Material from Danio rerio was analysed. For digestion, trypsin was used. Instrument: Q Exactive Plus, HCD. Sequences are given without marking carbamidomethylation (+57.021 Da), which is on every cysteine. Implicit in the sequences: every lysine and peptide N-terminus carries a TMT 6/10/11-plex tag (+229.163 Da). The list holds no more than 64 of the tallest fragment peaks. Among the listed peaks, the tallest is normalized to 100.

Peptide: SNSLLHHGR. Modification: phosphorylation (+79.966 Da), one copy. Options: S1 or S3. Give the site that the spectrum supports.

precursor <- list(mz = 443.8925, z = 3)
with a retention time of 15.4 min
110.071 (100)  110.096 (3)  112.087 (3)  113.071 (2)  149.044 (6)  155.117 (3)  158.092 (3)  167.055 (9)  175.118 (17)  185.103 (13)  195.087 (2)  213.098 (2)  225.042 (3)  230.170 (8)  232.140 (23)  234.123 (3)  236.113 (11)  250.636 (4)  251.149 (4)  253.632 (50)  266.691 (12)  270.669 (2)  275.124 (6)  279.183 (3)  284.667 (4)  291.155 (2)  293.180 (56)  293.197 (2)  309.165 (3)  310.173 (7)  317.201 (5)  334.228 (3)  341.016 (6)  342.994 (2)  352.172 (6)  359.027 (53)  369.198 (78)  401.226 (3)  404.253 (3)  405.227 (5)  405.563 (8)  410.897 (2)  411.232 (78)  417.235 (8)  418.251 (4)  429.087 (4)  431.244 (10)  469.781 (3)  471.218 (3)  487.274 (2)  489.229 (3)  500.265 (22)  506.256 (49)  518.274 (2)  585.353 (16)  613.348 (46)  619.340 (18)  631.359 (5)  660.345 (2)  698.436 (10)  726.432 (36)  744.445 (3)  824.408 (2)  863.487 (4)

Fits S3, not S1: b(1) at 317.201 and b(2) at 431.244. Modified at S3: SNS[Phospho]LLHHGR.

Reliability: 0.99
Labelled peaks:
ion	m/z
imm. H	110.071
imm. R-NH3	112.087
y(1)-NH3	158.092
y(1)	175.118
y(3)++	185.103
int(HG)	195.087
tag ion	230.170
y(2)	232.140
int(LH)	251.149
y(4)++	253.632
int(HH)	275.124
y(5)++	310.173
b(1)	317.201
y(3)-NH3	352.172
y(3)	369.198
y(7)-H3PO4++	401.226
parent-H3PO4+++	411.232
b(2)	431.244
y(4)-NH3	489.229
b(3)-H3PO4	500.265
y(4)	506.256
b(4)-H3PO4	613.348
y(5)	619.340
b(5)-H3PO4	726.432
b(5)	824.408
b(6)-H3PO4	863.487